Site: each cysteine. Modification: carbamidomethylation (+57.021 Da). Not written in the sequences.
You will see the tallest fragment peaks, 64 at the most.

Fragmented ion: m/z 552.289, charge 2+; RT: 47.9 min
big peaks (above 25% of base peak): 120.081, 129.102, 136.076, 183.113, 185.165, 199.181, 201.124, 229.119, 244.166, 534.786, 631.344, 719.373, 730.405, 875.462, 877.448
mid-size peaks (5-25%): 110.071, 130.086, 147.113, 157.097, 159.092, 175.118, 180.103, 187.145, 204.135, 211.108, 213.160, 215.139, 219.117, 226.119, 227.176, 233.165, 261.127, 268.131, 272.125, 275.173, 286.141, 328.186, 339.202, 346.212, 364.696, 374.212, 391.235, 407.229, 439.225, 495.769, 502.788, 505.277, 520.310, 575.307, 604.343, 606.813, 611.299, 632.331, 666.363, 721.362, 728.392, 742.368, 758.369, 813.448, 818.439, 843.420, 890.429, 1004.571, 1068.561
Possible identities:
* EVGVDVNFPK [near certain]
PTMs: none | Theoretical neutral mass: 1102.5659 Da | Cleavages seen: 8 of 9 | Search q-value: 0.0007
Peaks accounted for: 120.081: Imm-F, 129.102: y1-H2O, 130.086: y1-NH3, 147.113: y1, 201.124: a2, 211.108: b2-H2O, 229.119: b2, 244.166: y2, 268.131: b3-H2O, 272.125: int. GVD, 286.141: b3, 374.212: y3-NH3, 391.235: y3, 505.277: y4, 604.343: y5, 719.373: y6, 818.439: y7, 875.462: y8

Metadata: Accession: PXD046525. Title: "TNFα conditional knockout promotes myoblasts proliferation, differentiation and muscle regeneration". Source species: Mus musculus. Experimental condition: material: primary myoblasts; genotype: floxed control (Tnf flox); time: 2 days differentiation; extract: cytoplasmic protein fraction. Peptides were produced with trypsin as the protease. The instrument in this experiment was Orbitrap Exploris 480; ions were fragmented by HCD.